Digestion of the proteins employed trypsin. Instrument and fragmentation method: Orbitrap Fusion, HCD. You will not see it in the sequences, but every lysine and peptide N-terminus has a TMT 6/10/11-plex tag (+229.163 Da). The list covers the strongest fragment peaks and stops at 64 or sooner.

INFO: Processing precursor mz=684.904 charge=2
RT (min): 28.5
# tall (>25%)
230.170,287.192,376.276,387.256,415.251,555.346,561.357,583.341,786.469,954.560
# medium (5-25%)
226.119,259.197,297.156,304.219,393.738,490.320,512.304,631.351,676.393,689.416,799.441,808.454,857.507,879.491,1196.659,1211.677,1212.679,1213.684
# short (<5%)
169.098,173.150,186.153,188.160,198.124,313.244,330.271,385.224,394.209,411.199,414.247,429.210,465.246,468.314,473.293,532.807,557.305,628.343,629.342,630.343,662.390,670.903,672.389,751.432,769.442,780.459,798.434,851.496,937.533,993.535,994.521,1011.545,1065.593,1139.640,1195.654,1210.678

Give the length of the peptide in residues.
Residue count: 9.

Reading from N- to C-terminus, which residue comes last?
Lysine (K)

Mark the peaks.
m/z 169.098: internal PA
m/z 198.124: internal QP-CO
m/z 226.119: internal QP
m/z 230.170: tag ion
m/z 259.197: a1
m/z 287.192: b1
m/z 297.156: internal QPA
m/z 376.276: y1
m/z 385.224: y5-NH3++
m/z 387.256: a2
m/z 393.738: y5++
m/z 394.209: internal QPAP
m/z 411.199: internal PQAN
m/z 415.251: b2
m/z 465.246: internal PAPQA
m/z 473.293: y2-NH3
m/z 490.320: y2
m/z 512.304: b3
m/z 555.346: a4
m/z 561.357: y3
m/z 583.341: b4
m/z 662.390: b5-H2O
m/z 672.389: y4-NH3
m/z 676.393: precursor-NH3++
m/z 689.416: y4
m/z 769.442: y5-NH3
m/z 780.459: a6
m/z 786.469: y5
m/z 808.454: b6
m/z 851.496: a7
m/z 857.507: y6
m/z 879.491: b7
m/z 937.533: y7-NH3
m/z 954.560: y7
m/z 993.535: b8
m/z 1065.593: y8-NH3

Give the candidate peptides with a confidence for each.
- GQPAPQANK (99%)

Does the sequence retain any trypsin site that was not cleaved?
No missed cleavages.

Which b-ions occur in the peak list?
b1, b2, b3, b4, b6, b7 and b8.

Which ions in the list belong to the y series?
y1, y2, y3, y4, y5, y6 and y7.

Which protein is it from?
Transcription factor BTF3 (uncNacbeta, Q9VPR2), residues 236 to 244.